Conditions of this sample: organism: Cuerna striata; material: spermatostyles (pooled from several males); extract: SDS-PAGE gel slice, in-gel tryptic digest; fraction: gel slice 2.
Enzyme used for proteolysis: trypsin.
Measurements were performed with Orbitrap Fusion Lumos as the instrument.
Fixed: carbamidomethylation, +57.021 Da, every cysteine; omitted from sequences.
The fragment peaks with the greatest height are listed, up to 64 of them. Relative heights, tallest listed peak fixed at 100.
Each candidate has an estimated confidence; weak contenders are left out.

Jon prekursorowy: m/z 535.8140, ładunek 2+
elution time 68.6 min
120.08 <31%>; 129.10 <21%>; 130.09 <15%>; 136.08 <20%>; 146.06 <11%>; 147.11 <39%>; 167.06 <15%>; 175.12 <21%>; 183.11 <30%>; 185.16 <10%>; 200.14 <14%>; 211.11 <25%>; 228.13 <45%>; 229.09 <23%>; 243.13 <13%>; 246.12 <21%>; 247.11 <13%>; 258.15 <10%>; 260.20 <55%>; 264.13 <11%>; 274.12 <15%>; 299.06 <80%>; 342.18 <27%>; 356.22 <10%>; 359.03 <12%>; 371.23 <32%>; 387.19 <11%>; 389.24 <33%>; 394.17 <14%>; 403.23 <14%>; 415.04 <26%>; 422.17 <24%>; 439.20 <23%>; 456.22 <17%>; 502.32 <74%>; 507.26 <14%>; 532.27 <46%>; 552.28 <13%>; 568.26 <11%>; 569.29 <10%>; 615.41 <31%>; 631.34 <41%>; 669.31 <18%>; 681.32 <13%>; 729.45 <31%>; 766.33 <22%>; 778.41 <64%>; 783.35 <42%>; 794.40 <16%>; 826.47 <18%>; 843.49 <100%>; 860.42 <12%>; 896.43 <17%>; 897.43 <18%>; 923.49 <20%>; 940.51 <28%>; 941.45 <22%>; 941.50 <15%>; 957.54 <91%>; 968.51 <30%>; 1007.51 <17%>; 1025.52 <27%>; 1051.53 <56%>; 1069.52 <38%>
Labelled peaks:
  147.11 y1
  260.20 y2
  389.24 y3
  502.32 y4
  615.41 y5
  729.45 y6
  843.49 y7
  957.54 y8
  228.13 b2
  342.18 b3
  456.22 b4
  129.10 y1-H2O
  130.09 y1-NH3
  371.23 y3-H2O
  826.47 y7-NH3
  940.51 y8-NH3
  211.11 b2-NH3
  439.20 b4-NH3
  552.28 b5-NH3
  200.14 a2
  229.09 NN internal
  243.13 LE internal
  356.22 ILE internal
Best hit: LNNNILELK (0.99)
Monoisotopic mass: 1069.6132 Da | Error: +0.3 ppm | Cleavages seen: 8 of 8
Likely interfering peptide: QYFVEIDR, 2+, precursor 535.27. Ions: y1 175.12, y3 403.23, y4 532.27, y5 631.34, y6 778.41